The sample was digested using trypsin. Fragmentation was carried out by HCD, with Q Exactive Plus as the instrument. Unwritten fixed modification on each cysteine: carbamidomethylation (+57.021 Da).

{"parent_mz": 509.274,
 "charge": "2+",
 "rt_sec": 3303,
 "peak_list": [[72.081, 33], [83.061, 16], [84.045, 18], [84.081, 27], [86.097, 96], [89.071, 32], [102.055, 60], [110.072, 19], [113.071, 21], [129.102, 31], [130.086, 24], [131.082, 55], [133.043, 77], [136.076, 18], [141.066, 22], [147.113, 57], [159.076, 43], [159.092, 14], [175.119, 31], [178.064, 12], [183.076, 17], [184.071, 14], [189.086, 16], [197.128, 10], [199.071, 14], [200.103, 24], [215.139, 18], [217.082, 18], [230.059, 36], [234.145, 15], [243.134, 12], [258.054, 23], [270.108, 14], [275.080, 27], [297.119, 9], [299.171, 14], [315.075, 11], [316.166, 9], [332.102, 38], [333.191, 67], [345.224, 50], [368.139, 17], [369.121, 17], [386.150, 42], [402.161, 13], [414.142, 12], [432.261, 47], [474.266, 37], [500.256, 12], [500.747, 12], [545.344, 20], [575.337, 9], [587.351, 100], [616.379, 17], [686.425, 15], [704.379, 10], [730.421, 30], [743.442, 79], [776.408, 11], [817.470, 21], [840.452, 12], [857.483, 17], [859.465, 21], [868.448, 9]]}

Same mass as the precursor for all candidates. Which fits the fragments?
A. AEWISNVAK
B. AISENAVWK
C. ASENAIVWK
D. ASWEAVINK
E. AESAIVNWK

Candidate C. Number of matched b and y ions: 3 for A, 3 for B, 9 for C, 3 for D and 4 for E.

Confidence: 0.99
Ion assignments:
* 72.081 = imm(V)
* 84.045 = imm(E-H2O)
* 84.081 = imm(K-NH3)
* 86.097 = imm(L/I)
* 102.055 = imm(E)
* 129.102 = y(1)-H2O+
* 130.086 = y(1)-NH3+
* 131.082 = a(2)+
* 141.066 = b(2)-H2O+
* 147.113 = y(1)+
* 159.076 = b(2)+
* 159.092 = imm(W)
* 270.108 = b(3)-H2O+
* 299.171 = NAI internal
* 316.166 = y(2)-NH3+
* 333.191 = y(2)+
* 402.161 = b(4)+
* 432.261 = y(3)+
* 545.344 = y(4)+
* 616.379 = y(5)+
* 730.421 = y(6)+
* 859.465 = y(7)+
Likely also present: CNGVLEGIR (2+, m/z 509.26): y(1)+ 175.119, b(2)+ 275.080, b(3)+ 332.102, y(3)+ 345.224, y(4)+ 474.266, y(5)+ 587.351, y(7)+ 743.442, y(8)+ 857.483